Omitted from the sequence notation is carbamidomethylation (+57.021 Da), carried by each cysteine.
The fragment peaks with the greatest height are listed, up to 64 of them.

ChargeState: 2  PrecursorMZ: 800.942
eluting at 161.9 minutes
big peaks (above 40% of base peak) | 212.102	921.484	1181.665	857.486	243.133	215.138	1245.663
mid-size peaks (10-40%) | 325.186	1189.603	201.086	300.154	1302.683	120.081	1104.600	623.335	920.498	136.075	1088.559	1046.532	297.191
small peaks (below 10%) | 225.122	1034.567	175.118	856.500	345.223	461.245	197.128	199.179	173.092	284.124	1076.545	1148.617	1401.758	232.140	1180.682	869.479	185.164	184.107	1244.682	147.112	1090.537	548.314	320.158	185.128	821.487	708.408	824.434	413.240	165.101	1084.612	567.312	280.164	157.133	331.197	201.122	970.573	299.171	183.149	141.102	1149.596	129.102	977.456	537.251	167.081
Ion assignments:
y1 175.118
y6 824.434
y7 921.484
y7++ 461.245
y8 1034.567
y9 1148.617
y10 1245.663
y10++ 623.335
b2 243.133
b5 567.312
y7-CH4SO 857.486
y8-CH4SO 970.573
y9-CH4SO 1084.612
y10-CH4SO 1181.665
b2-H2O 225.122
a2 215.138
int(IPN) 325.186
F immonium 120.081
Candidate: ELIPNIPFQ[Deamidated]M[Oxidation]LLR (prob. 95%)
Chemical formula: C74H121N17O20S

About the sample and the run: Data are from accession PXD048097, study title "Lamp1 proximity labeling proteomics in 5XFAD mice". The biological source of the sample is Mus musculus. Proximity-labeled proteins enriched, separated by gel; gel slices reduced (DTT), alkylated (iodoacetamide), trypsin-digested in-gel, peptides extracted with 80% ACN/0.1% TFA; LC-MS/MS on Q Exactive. Conditions of this sample: treatment: proximity labeling with Lamp1 bait. Peptides were generated by digestion with trypsin. Instrument and fragmentation method: Q Exactive, HCD.